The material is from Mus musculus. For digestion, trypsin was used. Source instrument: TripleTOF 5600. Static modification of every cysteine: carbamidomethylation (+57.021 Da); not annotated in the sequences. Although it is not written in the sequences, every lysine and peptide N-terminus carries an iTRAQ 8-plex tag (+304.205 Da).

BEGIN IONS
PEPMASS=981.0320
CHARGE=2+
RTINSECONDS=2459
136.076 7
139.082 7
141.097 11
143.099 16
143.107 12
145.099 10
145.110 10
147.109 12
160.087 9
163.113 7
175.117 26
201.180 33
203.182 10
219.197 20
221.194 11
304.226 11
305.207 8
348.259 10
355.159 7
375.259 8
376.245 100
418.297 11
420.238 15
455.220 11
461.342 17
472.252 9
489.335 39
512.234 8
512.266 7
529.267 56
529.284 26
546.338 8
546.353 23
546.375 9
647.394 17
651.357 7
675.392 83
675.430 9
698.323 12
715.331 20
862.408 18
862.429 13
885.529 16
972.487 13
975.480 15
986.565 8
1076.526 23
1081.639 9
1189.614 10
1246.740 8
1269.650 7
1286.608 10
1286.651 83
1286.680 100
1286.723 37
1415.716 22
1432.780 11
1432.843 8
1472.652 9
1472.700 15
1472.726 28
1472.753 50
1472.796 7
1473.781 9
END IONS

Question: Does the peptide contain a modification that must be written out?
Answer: No, nothing to report.

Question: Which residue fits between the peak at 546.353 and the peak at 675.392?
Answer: The spacing of 129.039 matches glutamate (E), whose residue mass is 129.043.

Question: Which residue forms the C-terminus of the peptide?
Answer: Arginine (R)

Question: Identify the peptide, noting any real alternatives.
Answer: ALGEPITLFGEGPAER
Confidence: confident, 99%
Could also be: none

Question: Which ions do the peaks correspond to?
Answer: b1 376.25; y12 1286.68; b4 675.39; y5 529.27; b2 489.34; y14 1472.73; y1 175.12; b3 546.35; y10 1076.53; y13 1415.72; y7 715.33; y8 862.41; a4 647.39; a2 461.34; b6 885.53; y9 975.48; b11 1432.78; y4-17 455.22; a1 348.26; y11 1189.61; b8-18 1081.64; y4 472.25; b9 1246.74; tag ion 305.21; b7 986.57; y5-17 512.23; EGPA internal 355.16; y12-17 1269.65